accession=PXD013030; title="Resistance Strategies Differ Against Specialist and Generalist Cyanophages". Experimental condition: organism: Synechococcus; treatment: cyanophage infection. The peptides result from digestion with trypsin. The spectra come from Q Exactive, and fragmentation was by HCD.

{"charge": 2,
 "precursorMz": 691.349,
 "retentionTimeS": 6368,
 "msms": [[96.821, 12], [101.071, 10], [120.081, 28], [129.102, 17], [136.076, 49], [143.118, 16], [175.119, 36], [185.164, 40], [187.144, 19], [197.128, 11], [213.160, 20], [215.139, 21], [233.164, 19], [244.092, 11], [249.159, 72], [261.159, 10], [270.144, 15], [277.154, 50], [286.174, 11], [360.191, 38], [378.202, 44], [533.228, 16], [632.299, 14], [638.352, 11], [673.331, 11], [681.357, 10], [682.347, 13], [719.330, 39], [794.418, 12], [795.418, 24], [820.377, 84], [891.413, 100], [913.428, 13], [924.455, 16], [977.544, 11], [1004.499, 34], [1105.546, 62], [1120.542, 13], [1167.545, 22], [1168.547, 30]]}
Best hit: LYTLATSVNEDR (near certain, 99%)
Formula: C59H96N16O22
Monoisotopic mass: 1380.6885 Da
Matched intensity: 67%
Cleavages seen: 8 of 11
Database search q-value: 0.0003
Stretches of unproven order: L1-Y2, N9-D11
Peaks accounted for:
891.413 → y8
820.377 → y7
249.159 → a2
1105.546 → y10
277.154 → b2
136.076 → imm Y
378.202 → b3
719.330 → y6
360.191 → b3-H2O
175.119 → y1
1004.499 → y9
215.139 → int. TL
187.144 → int. TL-CO
533.228 → y4
632.299 → y5
682.347 → p-H2O++
244.092 → int. NE
197.128 → int. TL-H2O
286.174 → int. TLA